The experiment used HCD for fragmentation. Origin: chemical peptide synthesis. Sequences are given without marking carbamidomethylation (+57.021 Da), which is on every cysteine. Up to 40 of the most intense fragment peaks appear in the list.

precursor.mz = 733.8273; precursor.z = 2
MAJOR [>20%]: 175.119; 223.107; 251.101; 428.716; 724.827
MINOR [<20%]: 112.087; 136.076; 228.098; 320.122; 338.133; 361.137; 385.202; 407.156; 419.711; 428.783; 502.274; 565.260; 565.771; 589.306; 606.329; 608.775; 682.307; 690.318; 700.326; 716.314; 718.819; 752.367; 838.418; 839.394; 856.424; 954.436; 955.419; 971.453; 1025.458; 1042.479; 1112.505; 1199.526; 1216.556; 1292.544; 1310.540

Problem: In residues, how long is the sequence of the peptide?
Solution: Its length is 13 residues.

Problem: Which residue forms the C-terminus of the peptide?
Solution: Arginine, symbol R.

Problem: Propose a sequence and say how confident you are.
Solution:
#1 SYSSADSYSSTRR (very strong)

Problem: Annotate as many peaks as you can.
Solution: {"112.087": "R-NH3 immonium", "136.076": "Y immonium", "175.119": "y1", "223.107": "a2", "251.101": "b2", "320.122": "b3-H2O", "338.133": "b3", "361.137": "internal-SSAD", "385.202": "y6 2+", "407.156": "b4-H2O", "419.711": "y7-H2O 2+", "428.716": "y7 2+", "502.274": "y4-NH3", "565.260": "y10 2+", "589.306": "y5-NH3", "606.329": "y5", "608.775": "y11 2+", "690.318": "y12 2+", "724.827": "parent-H2O 2+", "752.367": "y6-NH3", "838.418": "y7-H2O", "839.394": "y7-NH3", "856.424": "y7", "954.436": "y8-NH3", "971.453": "y8", "1025.458": "y9-NH3", "1042.479": "y9", "1112.505": "y10-NH3", "1199.526": "y11-NH3", "1216.556": "y11", "1292.544": "b12"}

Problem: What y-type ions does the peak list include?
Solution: y1, y5, y6, y7, y8, y9, y10, y11 and y12.

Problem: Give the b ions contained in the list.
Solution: b2, b3 and b12.